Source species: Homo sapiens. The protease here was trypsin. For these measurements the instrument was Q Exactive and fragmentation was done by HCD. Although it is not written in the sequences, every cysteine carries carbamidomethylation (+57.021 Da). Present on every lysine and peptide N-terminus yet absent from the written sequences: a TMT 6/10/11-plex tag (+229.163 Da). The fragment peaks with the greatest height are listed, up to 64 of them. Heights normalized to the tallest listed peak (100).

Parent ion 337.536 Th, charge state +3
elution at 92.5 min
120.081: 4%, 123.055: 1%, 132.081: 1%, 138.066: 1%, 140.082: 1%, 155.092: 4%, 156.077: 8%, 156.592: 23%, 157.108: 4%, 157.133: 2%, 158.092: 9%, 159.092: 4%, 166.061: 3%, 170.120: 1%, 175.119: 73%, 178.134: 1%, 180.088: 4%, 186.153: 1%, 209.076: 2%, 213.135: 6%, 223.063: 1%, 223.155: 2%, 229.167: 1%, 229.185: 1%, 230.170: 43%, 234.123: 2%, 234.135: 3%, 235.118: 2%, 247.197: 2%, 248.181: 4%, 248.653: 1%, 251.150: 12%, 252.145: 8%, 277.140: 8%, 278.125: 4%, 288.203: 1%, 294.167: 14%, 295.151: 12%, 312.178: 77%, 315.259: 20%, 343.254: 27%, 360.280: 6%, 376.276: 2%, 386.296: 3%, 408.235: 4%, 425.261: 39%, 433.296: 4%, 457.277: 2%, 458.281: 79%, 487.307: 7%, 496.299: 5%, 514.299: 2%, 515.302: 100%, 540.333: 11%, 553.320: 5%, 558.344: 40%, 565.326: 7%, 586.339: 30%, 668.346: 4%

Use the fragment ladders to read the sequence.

The uncharged mass of the precursor at m/z 337.536 (3+) is 1009.586 Da.

Series: y; read from: C-terminus; start: water plus a proton (19.018):
y1 175.119: +156.101 = R
y2 312.178: +137.059 = H
y3 425.261: +113.083 = L/I
y4 496.299: +71.038 = A
y5 553.320: +57.021 = G
y6 668.346: +115.026 = D
Between the last y ion and the whole peptide (MH+): 342.25 = L/I with the terminal +229.16

b ions: N-terminus first, starting mass one proton (1.007):
b1 343.254: +342.247 = L/I with the terminal +229.16
b2 458.281: +115.027 = D
b3 515.302: +57.021 = G
b4 586.339: +71.037 = A
Interval from the last b ion to the full peptide (MH+ less H2O): 406.24 = unidentified residues

The assignment is IDGALHR, and calculation gives its mass as 1009.587 Da. These steps cannot tell L from I.

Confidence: firm, 99%
Ions assigned: y2++ 156.592; y1-H2O 157.108; y1-NH3 158.092; y1 175.119; y3++ 213.135; LH-CO internal 223.155; cleaved tag 230.170; y4++ 248.653; LH internal 251.150; y2-H2O 294.167; y2-NH3 295.151; y2 312.178; a1 315.259; b1 343.254; y3-NH3 408.235; y3 425.261; b2 458.281; a3 487.307; y4 496.299; b3 515.302; y5 553.320; a4 558.344; b4 586.339; y6 668.346